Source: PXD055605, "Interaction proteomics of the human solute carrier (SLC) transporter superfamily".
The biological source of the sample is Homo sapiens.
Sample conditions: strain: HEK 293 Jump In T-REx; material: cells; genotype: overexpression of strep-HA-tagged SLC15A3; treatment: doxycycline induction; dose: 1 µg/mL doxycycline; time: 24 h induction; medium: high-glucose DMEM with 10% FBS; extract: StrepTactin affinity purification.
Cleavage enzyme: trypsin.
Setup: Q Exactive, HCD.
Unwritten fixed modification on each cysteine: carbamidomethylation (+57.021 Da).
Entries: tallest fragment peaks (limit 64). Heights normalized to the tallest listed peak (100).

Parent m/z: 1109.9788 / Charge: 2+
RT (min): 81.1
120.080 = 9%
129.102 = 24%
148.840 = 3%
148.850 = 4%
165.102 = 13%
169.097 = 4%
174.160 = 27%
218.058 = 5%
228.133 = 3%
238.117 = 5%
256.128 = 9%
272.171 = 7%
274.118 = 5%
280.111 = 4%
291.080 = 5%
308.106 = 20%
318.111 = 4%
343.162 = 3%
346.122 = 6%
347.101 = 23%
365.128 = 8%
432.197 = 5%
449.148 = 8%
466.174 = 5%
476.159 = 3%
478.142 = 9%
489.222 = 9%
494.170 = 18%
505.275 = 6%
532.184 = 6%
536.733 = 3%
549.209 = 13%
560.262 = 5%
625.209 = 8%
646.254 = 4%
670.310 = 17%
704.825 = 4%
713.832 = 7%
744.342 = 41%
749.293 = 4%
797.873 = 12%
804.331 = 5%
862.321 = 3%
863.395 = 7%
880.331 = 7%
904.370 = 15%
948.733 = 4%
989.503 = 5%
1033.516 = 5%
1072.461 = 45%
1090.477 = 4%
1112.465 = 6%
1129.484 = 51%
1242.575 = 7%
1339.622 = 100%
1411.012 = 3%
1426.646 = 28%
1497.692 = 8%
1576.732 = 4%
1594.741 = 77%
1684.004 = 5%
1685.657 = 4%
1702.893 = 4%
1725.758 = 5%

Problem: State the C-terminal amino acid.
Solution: R, that is, arginine.

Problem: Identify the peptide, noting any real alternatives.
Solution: FCGEMPASPLGPACPSAGCPR [firm, 99%]

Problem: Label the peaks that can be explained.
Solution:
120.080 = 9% imm. F
129.102 = 24% ?
148.840 = 3% ?
148.850 = 4% ?
165.102 = 13% ?
169.097 = 4% int. PA
174.160 = 27% ?
218.058 = 5% int. CG
228.133 = 3% ?
238.117 = 5% int. PAS-H2O
256.128 = 9% int. PAS
272.171 = 7% y2
274.118 = 5% ?
280.111 = 4% a2
291.080 = 5% ?
308.106 = 20% b2
318.111 = 4% int. GEM
343.162 = 3% ?
346.122 = 6% ?
347.101 = 23% int. CGE
365.128 = 8% b3
432.197 = 5% y3
449.148 = 8% ?
466.174 = 5% a4
476.159 = 3% b4-H2O
478.142 = 9% int. CGEM
489.222 = 9% y4
494.170 = 18% b4
505.275 = 6% ?
532.184 = 6% ?
536.733 = 3% y10^2
549.209 = 13% ?
560.262 = 5% y5
625.209 = 8% b5
646.254 = 4% ?
670.310 = 17% y13^2
704.825 = 4% y14-H2O^2
713.832 = 7% y14^2
744.342 = 41% y7
749.293 = 4% ?
797.873 = 12% y16^2
804.331 = 5% ?
862.321 = 3% b8-H2O
863.395 = 7% y17^2
880.331 = 7% b8
904.370 = 15% y8
948.733 = 4% ?
989.503 = 5% ?
1033.516 = 5% ?
1072.461 = 45% y10
1090.477 = 4% b10
1112.465 = 6% y11-NH3
1129.484 = 51% y11
1242.575 = 7% y12
1339.622 = 100% y13
1411.012 = 3% ?
1426.646 = 28% y14
1497.692 = 8% y15
1576.732 = 4% y16-H2O
1594.741 = 77% y16
1684.004 = 5% ?
1685.657 = 4% ?
1702.893 = 4% ?
1725.758 = 5% ?